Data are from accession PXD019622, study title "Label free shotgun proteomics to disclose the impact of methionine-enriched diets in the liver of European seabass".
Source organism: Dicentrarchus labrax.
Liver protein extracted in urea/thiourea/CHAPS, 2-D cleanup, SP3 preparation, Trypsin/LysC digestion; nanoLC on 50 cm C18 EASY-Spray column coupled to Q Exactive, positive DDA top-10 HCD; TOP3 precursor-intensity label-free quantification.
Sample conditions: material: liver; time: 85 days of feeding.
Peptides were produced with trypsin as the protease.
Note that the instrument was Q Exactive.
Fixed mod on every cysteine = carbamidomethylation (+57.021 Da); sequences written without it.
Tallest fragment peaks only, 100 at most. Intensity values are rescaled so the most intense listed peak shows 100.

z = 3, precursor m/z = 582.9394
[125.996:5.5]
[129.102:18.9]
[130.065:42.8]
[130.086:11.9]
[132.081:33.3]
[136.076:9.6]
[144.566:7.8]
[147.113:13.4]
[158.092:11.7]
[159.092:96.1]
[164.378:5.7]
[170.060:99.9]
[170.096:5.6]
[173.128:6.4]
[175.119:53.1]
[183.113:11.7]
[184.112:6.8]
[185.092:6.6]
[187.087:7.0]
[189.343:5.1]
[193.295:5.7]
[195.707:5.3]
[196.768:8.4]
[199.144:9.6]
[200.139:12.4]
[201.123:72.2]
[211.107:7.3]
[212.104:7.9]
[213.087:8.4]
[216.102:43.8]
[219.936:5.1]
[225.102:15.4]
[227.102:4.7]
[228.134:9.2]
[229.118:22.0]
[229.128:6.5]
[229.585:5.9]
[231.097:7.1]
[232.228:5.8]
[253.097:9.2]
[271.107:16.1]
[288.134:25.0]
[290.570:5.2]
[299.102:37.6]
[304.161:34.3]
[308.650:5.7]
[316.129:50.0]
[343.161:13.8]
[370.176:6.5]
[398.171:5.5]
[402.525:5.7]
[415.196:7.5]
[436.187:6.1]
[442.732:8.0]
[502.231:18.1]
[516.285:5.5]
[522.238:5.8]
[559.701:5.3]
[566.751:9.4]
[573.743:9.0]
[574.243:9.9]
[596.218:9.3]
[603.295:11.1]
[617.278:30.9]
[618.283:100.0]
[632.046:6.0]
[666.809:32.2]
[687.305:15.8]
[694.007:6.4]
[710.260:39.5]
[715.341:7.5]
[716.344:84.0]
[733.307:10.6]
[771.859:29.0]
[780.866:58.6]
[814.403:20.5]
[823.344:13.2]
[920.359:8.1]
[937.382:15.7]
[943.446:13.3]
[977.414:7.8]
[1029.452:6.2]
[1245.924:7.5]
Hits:
- WEVVTENRDGQEER (secure)
Mods: none | Calculated monoisotopic mass: 1745.7969 Da | Bonds covered: 10 of 13 | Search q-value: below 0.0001 | Measured neutral mass: 1745.796 Da
Identified fragments: 158.092 y1-NH3, 159.092 W immonium, 173.128 int. VT-CO, 175.119 y1, 183.113 int. VT-H2O, 199.144 int. VV, 201.123 int. VT, 211.107 int. EV-H2O, 213.087 int. TE-H2O, 229.118 int. EV, 231.097 int. TE, 288.134 a2, 304.161 y2, 316.129 b2, 415.196 b3, 502.231 y8 2+, 566.751 y9 2+, 617.278 y10 2+, 618.283 y5, 666.809 y11 2+, 716.344 y12 2+, 733.307 y6, 771.859 y13-H2O 2+, 780.866 y13 2+